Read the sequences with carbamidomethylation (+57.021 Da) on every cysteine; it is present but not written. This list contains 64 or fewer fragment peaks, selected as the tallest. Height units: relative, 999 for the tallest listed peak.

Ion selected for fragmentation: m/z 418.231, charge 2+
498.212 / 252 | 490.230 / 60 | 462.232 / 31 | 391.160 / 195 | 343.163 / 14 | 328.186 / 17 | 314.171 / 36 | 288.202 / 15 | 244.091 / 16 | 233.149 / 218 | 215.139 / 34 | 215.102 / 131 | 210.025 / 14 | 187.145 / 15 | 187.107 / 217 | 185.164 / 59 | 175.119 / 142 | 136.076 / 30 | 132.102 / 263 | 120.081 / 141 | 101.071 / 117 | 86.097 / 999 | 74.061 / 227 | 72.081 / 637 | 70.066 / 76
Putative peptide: FDQVITL (fairly confident, 95%)
Molecular formula: C39H62N8O12
Calculated mass: 834.4487 Da
Bond coverage: 4 of 6
Protein match: tRNA 5-methylaminomethyl-2-thiouridine synthase (TusC-like) (PP_3994, Q88FT8)
Order taken from the database: F1-Q3
Ion assignments:
- imm(V), 72.081
- imm(T), 74.061
- imm(L/I), 86.097
- imm(Q), 101.071
- imm(F), 120.081
- y1, 132.102
- y2-H2O, 215.139
- y2, 233.149
- internal DQ, 244.091
- internal DQV, 343.163
- b3, 391.160
- a4, 462.232
- b4, 490.230

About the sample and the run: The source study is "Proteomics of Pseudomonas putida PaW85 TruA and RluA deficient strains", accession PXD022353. Sample source (organism): Pseudomonas putida KT2440. Sample conditions: strain: PaW85 (KT2440 isogenic); material: whole cells; genotype: truA deletion; medium: M9 glucose + casamino acids; time: mid-log phase. Proteins were cut into peptides with trypsin. Instrument: LTQ Orbitrap XL.